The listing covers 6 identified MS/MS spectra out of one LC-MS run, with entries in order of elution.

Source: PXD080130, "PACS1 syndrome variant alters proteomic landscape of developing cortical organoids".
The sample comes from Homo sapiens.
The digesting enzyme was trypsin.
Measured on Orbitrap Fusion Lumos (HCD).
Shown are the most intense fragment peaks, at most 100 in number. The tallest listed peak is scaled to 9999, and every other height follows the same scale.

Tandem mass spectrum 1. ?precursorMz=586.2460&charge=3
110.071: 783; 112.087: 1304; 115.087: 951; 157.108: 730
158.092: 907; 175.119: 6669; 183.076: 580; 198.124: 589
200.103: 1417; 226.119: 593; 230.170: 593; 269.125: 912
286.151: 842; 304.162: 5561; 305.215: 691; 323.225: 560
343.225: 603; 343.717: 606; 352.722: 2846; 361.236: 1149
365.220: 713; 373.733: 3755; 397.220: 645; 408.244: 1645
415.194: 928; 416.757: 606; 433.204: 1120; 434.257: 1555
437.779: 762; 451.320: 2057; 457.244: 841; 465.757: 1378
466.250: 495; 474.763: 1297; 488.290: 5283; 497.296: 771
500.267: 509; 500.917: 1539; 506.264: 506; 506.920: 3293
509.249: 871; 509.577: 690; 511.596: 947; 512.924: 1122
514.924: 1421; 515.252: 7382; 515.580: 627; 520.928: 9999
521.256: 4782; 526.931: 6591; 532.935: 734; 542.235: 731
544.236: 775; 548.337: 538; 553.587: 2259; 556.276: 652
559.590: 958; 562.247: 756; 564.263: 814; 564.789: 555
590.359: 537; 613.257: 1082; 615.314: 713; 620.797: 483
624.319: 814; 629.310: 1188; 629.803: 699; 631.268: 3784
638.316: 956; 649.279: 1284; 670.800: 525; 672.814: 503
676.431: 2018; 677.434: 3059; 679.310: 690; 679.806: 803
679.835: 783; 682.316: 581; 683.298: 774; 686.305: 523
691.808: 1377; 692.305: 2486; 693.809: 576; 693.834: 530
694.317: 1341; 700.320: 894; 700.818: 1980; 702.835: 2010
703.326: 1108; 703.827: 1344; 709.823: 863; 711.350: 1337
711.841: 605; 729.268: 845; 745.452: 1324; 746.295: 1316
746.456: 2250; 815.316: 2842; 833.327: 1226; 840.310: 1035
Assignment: (tmtpro)-ERRS(ph)DS(ph)EEER
Match confidence: very strong
Elemental formula: C56[13C]7H108N20[15N]2O32P2; Share of listed intensity explained: 27%
Peak assignments: 175.119 y1, 304.162 y2, 631.268 y5-H3PO4, 373.733 b3++, 553.587 prec-H3PO4+++, 746.456 b3, 408.244 b4-H3PO4++, 434.257 b1, 465.757 b5-H3PO4++, 746.295 y6-H3PO4, 112.087 Imm-R-NH3, 433.204 y3, 613.257 y9-H3PO4++, 415.194 y3-H2O, 158.092 y1-NH3, 286.151 y2-H2O, 544.236 y4-H2O, 562.247 y4, 157.108 y1-H2O, 365.220 b3-NH3++, 305.215 cleaved tag, 590.359 b2

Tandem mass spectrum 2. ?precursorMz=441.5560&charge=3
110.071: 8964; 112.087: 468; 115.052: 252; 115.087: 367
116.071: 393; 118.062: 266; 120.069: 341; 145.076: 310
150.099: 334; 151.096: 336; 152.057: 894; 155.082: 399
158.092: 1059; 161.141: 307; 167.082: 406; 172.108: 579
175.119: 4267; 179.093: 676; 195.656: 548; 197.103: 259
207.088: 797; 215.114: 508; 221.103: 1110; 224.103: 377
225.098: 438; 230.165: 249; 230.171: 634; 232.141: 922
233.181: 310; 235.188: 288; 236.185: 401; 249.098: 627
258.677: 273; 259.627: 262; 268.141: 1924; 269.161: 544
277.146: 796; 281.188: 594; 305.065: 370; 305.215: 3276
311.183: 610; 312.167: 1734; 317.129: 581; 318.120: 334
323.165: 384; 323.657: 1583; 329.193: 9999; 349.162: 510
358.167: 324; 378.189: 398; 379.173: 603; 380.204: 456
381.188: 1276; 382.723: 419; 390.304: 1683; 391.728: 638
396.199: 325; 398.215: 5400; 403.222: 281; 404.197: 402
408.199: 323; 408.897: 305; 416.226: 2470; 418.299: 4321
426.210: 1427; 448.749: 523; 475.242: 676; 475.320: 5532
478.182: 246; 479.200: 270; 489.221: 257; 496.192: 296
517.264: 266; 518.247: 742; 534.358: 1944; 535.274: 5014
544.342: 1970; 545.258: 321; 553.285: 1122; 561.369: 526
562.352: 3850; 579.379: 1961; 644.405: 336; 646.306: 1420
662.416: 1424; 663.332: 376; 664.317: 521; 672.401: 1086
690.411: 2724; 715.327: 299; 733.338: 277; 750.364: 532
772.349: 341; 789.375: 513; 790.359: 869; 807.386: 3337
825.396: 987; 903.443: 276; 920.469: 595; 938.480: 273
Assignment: (tmtpro)-LGSQHS(ph)PGR
Match confidence: very strong
Elemental formula: C46[13C]7H89N16[15N]2O19P; Share of listed intensity explained: 67%
Peak assignments: 329.193 y3, 110.071 Imm-H, 475.320 b2, 398.215 y4-H3PO4, 535.274 y5-H3PO4, 418.299 b1, 175.119 y1, 562.352 b3, 807.386 y8-H3PO4, 305.215 cleaved tag, 690.411 b4, 544.342 b3-H2O, 534.358 a3, 268.141 y5-H3PO4++, 312.167 y3-NH3, 390.304 a1, 662.416 a4, 672.401 b4-H2O, 158.092 y1-NH3, 232.141 y2, 311.183 y3-H2O, 317.129 y5++, 750.364 y7-H3PO4, 448.749 b6-H3PO4++, 215.114 y2-NH3, 112.087 Imm-R-NH3, 404.197 y8-H3PO4++, 155.082 internal PG, 663.332 y6-H3PO4, 305.065 internal HS(ph), 408.897 prec-H3PO4+++, 496.192 y4, 489.221 b6-NH3++, 478.182 y4-H2O

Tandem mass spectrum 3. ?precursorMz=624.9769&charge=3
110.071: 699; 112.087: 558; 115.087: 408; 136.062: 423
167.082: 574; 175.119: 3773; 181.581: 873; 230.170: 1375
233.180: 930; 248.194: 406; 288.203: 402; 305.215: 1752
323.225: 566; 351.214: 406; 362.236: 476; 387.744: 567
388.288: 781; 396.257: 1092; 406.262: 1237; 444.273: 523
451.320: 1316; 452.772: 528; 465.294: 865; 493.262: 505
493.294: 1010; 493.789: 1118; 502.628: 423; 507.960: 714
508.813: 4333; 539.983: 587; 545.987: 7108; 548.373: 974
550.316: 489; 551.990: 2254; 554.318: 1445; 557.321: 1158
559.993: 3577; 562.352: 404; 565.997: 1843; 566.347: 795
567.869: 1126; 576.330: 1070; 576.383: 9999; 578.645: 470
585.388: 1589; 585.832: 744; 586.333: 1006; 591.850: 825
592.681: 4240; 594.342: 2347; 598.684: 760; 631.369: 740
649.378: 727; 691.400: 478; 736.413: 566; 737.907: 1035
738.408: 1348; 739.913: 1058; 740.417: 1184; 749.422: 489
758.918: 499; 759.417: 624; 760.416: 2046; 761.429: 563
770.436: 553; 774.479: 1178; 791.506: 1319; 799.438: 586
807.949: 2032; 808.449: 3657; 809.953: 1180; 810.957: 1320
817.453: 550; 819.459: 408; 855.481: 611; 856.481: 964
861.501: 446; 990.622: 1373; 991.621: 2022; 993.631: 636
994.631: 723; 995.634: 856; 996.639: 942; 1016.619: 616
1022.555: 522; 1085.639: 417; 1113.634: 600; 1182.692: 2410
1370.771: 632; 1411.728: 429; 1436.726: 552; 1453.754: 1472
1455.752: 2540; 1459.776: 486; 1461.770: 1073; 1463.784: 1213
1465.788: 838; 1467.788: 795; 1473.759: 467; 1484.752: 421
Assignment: (tmtpro)-GLSGQRT(ph)PS(ph)PPRR
Match confidence: strong
Elemental formula: C66[13C]7H128N24[15N]2O27P2; Share of listed intensity explained: 9%
Peak assignments: 175.119 y1, 594.342 y5-H3PO4, 305.215 cleaved tag, 493.789 b7-H3PO4++, 112.087 Imm-R-NH3, 691.400 y6-H3PO4, 362.236 b1, 562.352 b3

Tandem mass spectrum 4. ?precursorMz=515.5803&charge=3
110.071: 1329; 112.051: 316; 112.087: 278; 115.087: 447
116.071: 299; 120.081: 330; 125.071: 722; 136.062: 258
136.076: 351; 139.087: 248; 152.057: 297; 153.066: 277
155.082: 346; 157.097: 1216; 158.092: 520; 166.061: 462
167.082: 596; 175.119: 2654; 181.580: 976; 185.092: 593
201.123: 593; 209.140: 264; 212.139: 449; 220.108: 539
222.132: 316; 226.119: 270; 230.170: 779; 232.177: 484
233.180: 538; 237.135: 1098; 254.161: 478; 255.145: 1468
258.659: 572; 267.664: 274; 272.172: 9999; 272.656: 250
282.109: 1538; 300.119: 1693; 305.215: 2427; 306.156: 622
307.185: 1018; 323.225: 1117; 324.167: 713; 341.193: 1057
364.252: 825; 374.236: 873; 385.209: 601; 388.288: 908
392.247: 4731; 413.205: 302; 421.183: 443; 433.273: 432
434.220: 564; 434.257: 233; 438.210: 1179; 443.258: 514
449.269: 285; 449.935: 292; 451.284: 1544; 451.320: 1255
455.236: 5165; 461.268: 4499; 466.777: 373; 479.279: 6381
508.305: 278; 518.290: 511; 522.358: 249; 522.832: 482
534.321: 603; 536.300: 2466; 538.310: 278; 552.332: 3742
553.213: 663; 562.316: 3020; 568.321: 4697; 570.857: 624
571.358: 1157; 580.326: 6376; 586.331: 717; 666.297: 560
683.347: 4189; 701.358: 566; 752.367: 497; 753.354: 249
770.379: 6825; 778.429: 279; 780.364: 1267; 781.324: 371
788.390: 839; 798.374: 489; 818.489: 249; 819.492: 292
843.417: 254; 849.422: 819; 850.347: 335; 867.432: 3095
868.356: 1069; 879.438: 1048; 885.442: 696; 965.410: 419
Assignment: (tmtpro)-SSTPSDINS(ph)PR
Match confidence: very strong
Elemental formula: C54[13C]7H103N16[15N]2O26P; Share of listed intensity explained: 69%
Peak assignments: 272.172 y2, 770.379 y7-H3PO4, 479.279 b2, 580.326 b3, 455.236 y4-H3PO4, 392.247 b1, 568.321 y5-H3PO4, 461.268 b2-H2O, 683.347 y6-H3PO4, 552.332 a3, 867.432 y8-H3PO4, 562.316 b3-H2O, 175.119 y1, 305.215 cleaved tag, 300.119 internal PSD, 451.284 a2, 282.109 internal PSD-H2O, 255.145 y2-NH3, 157.097 internal PS-CO, 868.356 y7, 341.193 y3-H3PO4, 879.438 b6, 364.252 a1, 553.213 y4, 167.082 internal PS-H2O, 185.092 internal PS, 434.220 y8-H3PO4++, 666.297 y5, 158.092 y1-NH3, 254.161 y2-H2O, 965.410 y8, 781.324 y6, 850.347 y7-H2O, 413.205 internal PSDI, 112.087 Imm-R-NH3

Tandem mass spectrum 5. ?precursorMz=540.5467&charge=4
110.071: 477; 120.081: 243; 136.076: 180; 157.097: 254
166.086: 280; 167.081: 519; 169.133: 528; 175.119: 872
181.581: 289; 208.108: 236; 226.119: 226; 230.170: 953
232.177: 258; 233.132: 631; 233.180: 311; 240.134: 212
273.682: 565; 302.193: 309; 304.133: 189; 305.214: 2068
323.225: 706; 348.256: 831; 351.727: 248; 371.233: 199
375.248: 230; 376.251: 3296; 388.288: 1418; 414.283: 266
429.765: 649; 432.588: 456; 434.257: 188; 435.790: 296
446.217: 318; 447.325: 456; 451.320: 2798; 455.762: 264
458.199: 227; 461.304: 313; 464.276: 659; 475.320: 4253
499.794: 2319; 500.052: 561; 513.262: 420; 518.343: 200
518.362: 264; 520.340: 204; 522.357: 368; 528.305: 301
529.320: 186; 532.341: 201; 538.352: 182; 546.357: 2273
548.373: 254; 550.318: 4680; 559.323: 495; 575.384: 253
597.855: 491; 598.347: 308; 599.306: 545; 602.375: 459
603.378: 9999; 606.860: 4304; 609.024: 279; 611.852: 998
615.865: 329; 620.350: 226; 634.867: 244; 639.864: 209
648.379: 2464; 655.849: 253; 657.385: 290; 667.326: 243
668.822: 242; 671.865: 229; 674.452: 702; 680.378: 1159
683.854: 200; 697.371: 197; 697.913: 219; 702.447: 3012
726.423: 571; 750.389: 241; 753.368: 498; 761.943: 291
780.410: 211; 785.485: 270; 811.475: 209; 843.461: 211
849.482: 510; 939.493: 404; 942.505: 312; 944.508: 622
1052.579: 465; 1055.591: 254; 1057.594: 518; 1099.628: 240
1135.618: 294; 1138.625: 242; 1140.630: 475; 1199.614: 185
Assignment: (tmtpro)-AVAGVM(ox)ITAS(ph)HNRK(tmtpro)
Match confidence: very strong
Elemental formula: C77[13C]14H158N23[15N]4O28PS; Share of listed intensity explained: 62%
Peak assignments: 603.378 b4, 550.318 y7-H3PO4++, 606.860 y8-H3PO4++, 475.320 b2, 376.251 b1, 702.447 b5, 451.320 y1, 499.794 y6-H3PO4++, 546.357 b3, 305.214 cleaved tag, 680.378 y9-H3PO4++, 348.256 a1, 674.452 a5, 464.276 y5-H3PO4++, 429.765 y4++, 599.306 y7++, 849.482 b6, 110.071 Imm-H, 447.325 a2, 513.262 y5++, 785.485 b6-CH4SO, 518.362 a3, 157.097 internal GV, 575.384 a4, 655.849 y8++, 1099.628 y7-H3PO4, 304.133 internal GVM(ox)

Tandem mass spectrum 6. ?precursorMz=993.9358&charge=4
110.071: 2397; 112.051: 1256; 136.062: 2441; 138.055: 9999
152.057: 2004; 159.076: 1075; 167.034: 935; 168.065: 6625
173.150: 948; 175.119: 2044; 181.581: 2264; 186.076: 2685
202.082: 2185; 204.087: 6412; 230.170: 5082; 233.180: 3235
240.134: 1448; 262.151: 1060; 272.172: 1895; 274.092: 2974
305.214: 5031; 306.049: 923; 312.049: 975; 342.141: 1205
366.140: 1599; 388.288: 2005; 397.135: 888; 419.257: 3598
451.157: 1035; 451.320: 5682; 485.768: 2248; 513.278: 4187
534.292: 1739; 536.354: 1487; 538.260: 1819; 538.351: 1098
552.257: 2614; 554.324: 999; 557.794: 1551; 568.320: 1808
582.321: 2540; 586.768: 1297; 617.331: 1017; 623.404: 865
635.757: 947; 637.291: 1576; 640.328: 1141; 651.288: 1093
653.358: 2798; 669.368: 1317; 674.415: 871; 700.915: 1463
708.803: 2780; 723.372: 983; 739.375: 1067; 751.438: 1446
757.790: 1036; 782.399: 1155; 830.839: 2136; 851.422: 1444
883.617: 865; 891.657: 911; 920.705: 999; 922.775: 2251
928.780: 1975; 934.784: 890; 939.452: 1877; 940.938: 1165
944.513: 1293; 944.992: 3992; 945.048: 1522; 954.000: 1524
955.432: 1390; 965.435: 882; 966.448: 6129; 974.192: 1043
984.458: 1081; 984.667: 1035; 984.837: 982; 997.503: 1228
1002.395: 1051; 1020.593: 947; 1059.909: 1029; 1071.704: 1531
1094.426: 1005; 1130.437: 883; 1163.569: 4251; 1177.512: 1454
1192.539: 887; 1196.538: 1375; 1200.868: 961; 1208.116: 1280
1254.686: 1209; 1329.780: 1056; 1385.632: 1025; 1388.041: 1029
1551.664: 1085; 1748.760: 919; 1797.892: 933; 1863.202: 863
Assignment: (tmtpro)-NYAES(ph)DHS(ph)EDEDNDNNSATAEESTK(tmtpro)K(tmtpro)
Match confidence: very strong
Elemental formula: C137[13C]21H247N37[15N]6O71P2; Share of listed intensity explained: 26%
Peak assignments: 966.448 b6-H3PO4, 451.320 y1, 305.214 cleaved tag, 419.257 b1, 653.358 b3, 552.257 b7-H3PO4++, 582.321 b2, 110.071 Imm-H, 830.839 y23++++, 1071.704 y4, 536.354 y4++, 700.915 y7++, 751.438 y8++, 851.422 b5-H3PO4, 944.513 y12++, 782.399 b4, 1329.780 y6, 757.790 b10-H3PO4++, 984.667 y3, 554.324 a2, 635.757 b8-H3PO4++, 883.617 y2